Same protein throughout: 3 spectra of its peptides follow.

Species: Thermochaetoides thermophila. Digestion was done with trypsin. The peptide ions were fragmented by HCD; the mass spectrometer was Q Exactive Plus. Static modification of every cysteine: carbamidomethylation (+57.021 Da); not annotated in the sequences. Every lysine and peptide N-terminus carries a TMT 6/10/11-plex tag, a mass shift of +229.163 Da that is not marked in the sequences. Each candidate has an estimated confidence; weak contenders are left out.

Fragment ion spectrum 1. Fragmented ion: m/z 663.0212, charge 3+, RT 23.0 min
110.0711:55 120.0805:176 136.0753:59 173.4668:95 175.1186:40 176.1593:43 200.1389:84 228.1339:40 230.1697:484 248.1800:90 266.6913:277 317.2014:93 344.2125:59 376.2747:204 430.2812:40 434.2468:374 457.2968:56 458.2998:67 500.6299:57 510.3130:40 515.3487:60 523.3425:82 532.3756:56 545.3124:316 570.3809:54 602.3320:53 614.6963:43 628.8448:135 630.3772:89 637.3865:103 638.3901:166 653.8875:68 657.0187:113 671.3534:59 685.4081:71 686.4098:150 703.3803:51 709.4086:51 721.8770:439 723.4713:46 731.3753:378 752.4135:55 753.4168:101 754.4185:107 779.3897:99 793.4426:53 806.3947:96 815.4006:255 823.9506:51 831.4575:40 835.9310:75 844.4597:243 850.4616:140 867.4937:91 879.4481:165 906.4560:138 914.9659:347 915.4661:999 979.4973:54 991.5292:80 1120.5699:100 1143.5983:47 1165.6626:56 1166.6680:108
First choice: SIDGEIFEGYDRK, probability 0.99
Identified fragments: 120.0805 immonium F, 136.0753 immonium Y, 230.1697 tag ion, 266.6913 y2++, 317.2014 b1, 376.2747 y1, 430.2812 b2, 434.2468 y5++, 515.3487 y2-NH3, 532.3756 y2, 545.3124 b3, 602.3320 b4, 628.8448 y8++, 630.3772 y3-NH3, 657.0187 precursor-H2O+++, 703.3803 a5, 721.8770 y10++, 731.3753 b5, 779.3897 y11++, 793.4426 y4-NH3, 806.3947 b12++, 835.9310 y12++, 844.4597 b6, 850.4616 y5-NH3, 867.4937 y5, 979.4973 y6-NH3, 991.5292 b7, 1120.5699 b8, 1143.5983 y7

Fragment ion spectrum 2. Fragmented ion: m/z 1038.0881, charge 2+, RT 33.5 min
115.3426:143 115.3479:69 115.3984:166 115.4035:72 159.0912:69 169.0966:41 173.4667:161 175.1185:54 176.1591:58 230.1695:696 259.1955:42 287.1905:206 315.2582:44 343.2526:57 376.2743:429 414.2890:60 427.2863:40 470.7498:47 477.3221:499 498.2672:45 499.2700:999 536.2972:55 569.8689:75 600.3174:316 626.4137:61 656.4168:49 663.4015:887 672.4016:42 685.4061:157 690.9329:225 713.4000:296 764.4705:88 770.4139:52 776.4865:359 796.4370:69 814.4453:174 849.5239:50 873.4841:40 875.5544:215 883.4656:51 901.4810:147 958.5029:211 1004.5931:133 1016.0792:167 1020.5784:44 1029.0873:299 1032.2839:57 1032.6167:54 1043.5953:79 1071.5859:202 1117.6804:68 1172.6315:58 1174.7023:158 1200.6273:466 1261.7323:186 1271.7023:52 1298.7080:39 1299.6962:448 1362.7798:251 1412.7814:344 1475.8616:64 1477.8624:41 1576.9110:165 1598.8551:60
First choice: GPDTITSGLEVIWTK, probability 0.99
Identified fragments: 159.0912 immonium W, 230.1695 tag ion, 259.1955 a1, 287.1905 b1, 376.2743 y1, 477.3221 y2, 499.2700 b3, 600.3174 b4, 663.4015 y3, 685.4061 a5, 713.4000 b5, 776.4865 y4, 796.4370 b6-H2O, 814.4453 b6, 873.4841 a7, 875.5544 y5, 883.4656 b7-H2O, 901.4810 b7, 958.5029 b8, 1004.5931 y6, 1029.0873 precursor-H2O++, 1043.5953 a9, 1071.5859 b9, 1117.6804 y7, 1172.6315 a10, 1174.7023 y8, 1200.6273 b10, 1261.7323 y9, 1271.7023 a11, 1299.6962 b11, 1362.7798 y10, 1412.7814 b12, 1475.8616 y11, 1576.9110 y12, 1598.8551 b13

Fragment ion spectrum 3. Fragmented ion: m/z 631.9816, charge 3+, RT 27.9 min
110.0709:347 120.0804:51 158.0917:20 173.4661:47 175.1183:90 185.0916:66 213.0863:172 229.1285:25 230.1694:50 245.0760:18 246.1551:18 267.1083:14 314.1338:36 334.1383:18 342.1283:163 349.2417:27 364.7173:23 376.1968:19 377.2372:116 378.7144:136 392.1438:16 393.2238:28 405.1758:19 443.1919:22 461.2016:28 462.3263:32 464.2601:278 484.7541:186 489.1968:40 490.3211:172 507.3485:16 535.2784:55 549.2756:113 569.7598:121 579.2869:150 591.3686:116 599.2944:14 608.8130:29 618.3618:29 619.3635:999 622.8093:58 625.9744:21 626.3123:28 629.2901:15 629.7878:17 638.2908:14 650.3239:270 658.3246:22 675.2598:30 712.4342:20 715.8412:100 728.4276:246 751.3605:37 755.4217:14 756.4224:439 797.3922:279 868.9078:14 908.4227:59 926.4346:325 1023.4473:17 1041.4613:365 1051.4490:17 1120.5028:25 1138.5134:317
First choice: FLEHPDEFADAFAR, probability 0.99
Identified fragments: 110.0709 immonium H, 120.0804 immonium F, 158.0917 y1-NH3, 175.1183 y1, 185.0916 int. PD-CO, 213.0863 int. PD, 229.1285 y2-NH3, 230.1694 tag ion, 245.0760 int. DE, 246.1551 y2, 267.1083 int. EH, 334.1383 int. FAD, 342.1283 int. PDE, 349.2417 a1, 376.1968 y3-NH3, 377.2372 b1, 378.7144 b4++, 392.1438 int. DEF, 393.2238 y3, 405.1758 int. FADA, 462.3263 a2, 464.2601 y4, 484.7541 b6++, 489.1968 int. PDEF, 490.3211 b2, 549.2756 b7++, 569.7598 y10++, 579.2869 y5, 591.3686 a3, 619.3635 b3, 622.8093 b8++, 625.9744 precursor-H2O+++, 626.3123 precursor-H2O+++ 13C, 629.2901 y11-H2O++, 629.7878 y11-H2O++ 13C, 638.2908 y11++, 650.3239 y6, 658.3246 b9++, 675.2598 int. PDEFAD, 715.8412 b10++, 728.4276 a4, 751.3605 b11++, 756.4224 b4, 797.3922 y7, 908.4227 y8-H2O, 926.4346 y8, 1023.4473 y9-H2O, 1041.4613 y9, 1120.5028 y10-H2O, 1138.5134 y10

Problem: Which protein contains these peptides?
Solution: Catalase-peroxidase (katG, G0SFS6, Chaetomium thermophilum).

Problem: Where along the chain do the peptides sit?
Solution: GPDTITSGLEVIWTK (298-312), FLEHPDEFADAFAR (385-398), SIDGEIFEGYDRK (652-664).

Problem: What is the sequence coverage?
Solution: The peptides cover 42 of the 723 residues, i.e. 6%.